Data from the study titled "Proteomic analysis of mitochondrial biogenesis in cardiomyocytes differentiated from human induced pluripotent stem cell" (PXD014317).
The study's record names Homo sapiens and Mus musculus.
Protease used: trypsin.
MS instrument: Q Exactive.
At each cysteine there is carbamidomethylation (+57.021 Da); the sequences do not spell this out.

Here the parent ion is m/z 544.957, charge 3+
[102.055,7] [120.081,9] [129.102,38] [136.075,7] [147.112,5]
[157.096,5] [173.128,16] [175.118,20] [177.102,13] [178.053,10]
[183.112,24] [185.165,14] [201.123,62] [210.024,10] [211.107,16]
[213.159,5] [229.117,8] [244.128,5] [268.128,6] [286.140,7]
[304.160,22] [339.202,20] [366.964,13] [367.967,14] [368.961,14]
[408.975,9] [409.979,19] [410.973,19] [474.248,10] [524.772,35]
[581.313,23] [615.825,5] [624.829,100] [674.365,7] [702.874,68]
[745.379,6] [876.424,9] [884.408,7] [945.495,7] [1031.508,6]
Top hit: EVGVSITGTTVREER
P(correct): 0.99
PTMs: none; Formula: C67H117N21O26; Monoisotopic mass: 1631.8479 Da; Intensity explained: 65%; Cleavages seen: 9 of 14; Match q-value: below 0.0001; Protein match: Titin (TTN, Q8WZ42); Location: 901-915; Protein's organism: Homo sapiens; Observed mass: 1631.849 Da
Annotation:
[102.055,7] [a1] [120.081,9] [none] [129.102,38] [internal VG-CO] [136.075,7] [none] [147.112,5] [none]
[157.096,5] [internal VG] [173.128,16] [none] [175.118,20] [y1] [177.102,13] [none] [178.053,10] [none]
[183.112,24] [none] [185.165,14] [none] [201.123,62] [a2] [210.024,10] [none] [211.107,16] [b2-H2O]
[213.159,5] [none] [229.117,8] [b2] [244.128,5] [internal GVS] [268.128,6] [b3-H2O] [286.140,7] [b3]
[304.160,22] [y2] [339.202,20] [none] [366.964,13] [none] [367.967,14] [none] [368.961,14] [none]
[408.975,9] [none] [409.979,19] [none] [410.973,19] [none] [474.248,10] [y8++] [524.772,35] [y9++]
[581.313,23] [y10++] [615.825,5] [y11-H2O++] [624.829,100] [y11++] [674.365,7] [y12++] [702.874,68] [y13++]
[745.379,6] [none] [876.424,9] [none] [884.408,7] [none] [945.495,7] [b10] [1031.508,6] [y9-NH3]